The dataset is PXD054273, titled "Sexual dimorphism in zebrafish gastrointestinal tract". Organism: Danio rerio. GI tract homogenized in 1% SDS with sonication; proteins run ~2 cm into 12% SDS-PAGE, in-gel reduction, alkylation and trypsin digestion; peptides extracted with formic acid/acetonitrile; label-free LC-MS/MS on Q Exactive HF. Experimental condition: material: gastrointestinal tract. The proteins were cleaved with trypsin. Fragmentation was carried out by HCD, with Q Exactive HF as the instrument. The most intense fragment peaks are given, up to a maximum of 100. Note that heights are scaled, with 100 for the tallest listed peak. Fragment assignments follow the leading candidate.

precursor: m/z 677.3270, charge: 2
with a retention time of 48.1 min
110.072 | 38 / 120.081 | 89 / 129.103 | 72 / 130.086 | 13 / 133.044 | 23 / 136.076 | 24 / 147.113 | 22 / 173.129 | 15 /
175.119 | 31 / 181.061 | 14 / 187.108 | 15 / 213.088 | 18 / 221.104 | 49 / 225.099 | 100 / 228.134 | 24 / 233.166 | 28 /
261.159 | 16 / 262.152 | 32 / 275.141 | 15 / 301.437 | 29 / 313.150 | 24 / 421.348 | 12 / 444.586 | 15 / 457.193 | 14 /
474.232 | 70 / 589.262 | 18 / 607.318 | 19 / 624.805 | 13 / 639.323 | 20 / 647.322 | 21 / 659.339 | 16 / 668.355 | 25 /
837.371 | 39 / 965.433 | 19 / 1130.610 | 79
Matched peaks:
175.119  y1 +R
262.152  y2 +S
474.232  y4 +PD
589.262  y5 +D
837.371  y7 +FT
965.433  y8 +Q
261.159  b2 +FL
647.322  b5-NH3
233.166  a2
120.081  immonium F
First choice: FLQQFTDPDSR
Confidence in the match: almost certain, 99%
PTMs: none
Calculated monoisotopic mass: 1352.6361 Da
Precursor error: +2.5 ppm
Explained intensity: 34%
Protein: DNA replication licensing factor MCM4 (mcm4, Q6NZV2)
Location: 151-161
Taxon: Danio rerio
Neutral mass: 1352.639 Da